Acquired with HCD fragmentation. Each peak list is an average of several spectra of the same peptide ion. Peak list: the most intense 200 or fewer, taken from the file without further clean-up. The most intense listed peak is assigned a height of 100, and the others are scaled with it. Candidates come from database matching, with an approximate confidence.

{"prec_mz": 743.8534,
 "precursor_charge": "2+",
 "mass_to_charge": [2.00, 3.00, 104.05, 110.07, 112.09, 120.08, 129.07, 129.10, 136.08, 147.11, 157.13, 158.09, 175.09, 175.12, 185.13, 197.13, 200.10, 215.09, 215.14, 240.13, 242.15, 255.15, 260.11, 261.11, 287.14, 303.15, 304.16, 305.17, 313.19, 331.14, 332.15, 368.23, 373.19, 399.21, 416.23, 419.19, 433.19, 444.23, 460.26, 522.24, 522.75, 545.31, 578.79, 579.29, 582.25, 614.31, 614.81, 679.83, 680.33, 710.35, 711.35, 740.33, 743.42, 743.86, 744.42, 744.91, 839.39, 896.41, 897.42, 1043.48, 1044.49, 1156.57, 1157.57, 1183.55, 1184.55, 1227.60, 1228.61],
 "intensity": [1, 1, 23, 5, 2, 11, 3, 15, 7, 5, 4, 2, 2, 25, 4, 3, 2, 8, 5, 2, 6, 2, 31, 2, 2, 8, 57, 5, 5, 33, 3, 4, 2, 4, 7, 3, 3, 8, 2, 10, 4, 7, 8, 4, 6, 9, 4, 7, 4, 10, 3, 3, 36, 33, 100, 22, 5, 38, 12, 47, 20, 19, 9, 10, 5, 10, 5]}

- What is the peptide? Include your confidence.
  #1 GAMALFGEKYDER	almost certain, 99%

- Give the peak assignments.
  [(104.05, "imm M"), (112.09, "imm R-NH3"), (120.08, "imm F"), (129.07, "b2"), (136.08, "imm Y"), (157.13, "internal AL-CO"), (158.09, "y1-NH3"), (175.12, "y1"), (185.13, "internal AL"), (260.11, "b3"), (261.11, "b3 iso1"), (287.14, "y2-NH3"), (303.15, "a4"), (304.16, "y2"), (305.17, "y2 iso1"), (331.14, "b4"), (332.15, "b4 iso1"), (416.23, "a5"), (419.19, "y3"), (444.23, "b5"), (522.24, "y8²⁺"), (522.75, "y8²⁺ iso1"), (578.79, "y9²⁺"), (579.29, "y9²⁺ iso1"), (582.25, "y4"), (614.31, "y10²⁺"), (614.81, "y10²⁺ iso1"), (679.83, "y11²⁺"), (680.33, "y11²⁺ iso1"), (710.35, "y5"), (711.35, "y5 iso1"), (743.86, "p²⁺"), (839.39, "y6"), (896.41, "y7"), (897.42, "y7 iso1"), (1043.48, "y8"), (1044.49, "y8 iso1"), (1156.57, "y9"), (1157.57, "y9 iso1"), (1183.55, "b11"), (1184.55, "b11 iso1"), (1227.60, "y10"), (1228.61, "y10 iso1")]

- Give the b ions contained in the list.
  b2, b3, b4, b5 and b11.

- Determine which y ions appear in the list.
  y1, y2, y3, y4, y5, y6, y7, y8, y9, y10 and y11.

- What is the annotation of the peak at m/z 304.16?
  For m/z 304.16, the assignment is y2: the last 2 residues (ER), charge 1+.